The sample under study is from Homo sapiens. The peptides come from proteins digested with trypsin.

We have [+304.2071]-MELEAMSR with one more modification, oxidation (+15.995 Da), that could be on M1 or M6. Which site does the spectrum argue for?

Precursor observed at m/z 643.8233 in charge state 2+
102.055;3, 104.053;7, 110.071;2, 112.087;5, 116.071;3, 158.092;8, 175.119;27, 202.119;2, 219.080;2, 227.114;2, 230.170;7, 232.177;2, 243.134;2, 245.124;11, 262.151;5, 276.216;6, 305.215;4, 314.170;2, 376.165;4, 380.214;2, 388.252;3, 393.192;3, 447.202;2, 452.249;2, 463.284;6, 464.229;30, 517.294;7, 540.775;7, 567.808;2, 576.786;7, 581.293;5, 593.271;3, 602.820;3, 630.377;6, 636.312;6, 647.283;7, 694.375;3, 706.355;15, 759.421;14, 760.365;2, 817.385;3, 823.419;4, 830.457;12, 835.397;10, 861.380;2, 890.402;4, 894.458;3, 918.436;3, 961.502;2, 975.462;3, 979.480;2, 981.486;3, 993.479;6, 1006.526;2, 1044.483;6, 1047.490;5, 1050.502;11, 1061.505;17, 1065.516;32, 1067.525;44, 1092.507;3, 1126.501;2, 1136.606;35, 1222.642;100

So it is M1: [+304.2071]-M[+15.9949]ELEAMSR. When tested against y4 at 464.229, y6 at 706.355 and y7 at 835.397, the placement at M1 holds and the placement at M6 does not.

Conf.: 99%
Peak labels:
mz,ion
102.055,E immonium
104.053,M immonium
112.087,R-NH3 immonium
158.092,y1-NH3
175.119,y1
245.124,y2-NH3
262.151,y2
305.215,tag ion
314.170,internal LEA
376.165,y3-NH3
393.192,y3
447.202,y4-NH3
452.249,b1
464.229,y4
517.294,b2-CH4SO
581.293,b2
593.271,y5
630.377,b3-CH4SO
694.375,b3
706.355,y6
759.421,b4-CH4SO
817.385,y7-H2O
823.419,b4
830.457,b5-CH4SO
835.397,y7
894.458,b5
961.502,b6-CH4SO